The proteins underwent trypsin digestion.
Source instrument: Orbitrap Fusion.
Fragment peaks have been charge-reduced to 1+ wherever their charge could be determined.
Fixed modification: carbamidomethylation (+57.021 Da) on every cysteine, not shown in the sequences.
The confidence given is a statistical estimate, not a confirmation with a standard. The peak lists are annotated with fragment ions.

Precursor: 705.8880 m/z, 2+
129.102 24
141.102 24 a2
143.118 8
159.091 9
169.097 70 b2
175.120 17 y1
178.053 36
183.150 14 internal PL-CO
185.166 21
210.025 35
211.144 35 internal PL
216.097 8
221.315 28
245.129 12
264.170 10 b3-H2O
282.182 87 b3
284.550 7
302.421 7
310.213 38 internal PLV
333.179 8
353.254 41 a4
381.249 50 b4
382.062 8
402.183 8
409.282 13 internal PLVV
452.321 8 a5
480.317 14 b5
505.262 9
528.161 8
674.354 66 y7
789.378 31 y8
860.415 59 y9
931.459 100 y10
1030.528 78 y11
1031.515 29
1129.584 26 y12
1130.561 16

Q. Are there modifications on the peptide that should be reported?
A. No modification to report.

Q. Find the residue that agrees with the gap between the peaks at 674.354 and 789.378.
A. The gap equals 115.024 and corresponds to aspartate (D), which has a residue mass of 115.027.

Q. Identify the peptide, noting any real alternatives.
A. APLVVAADGANSAVR (prob. 99%)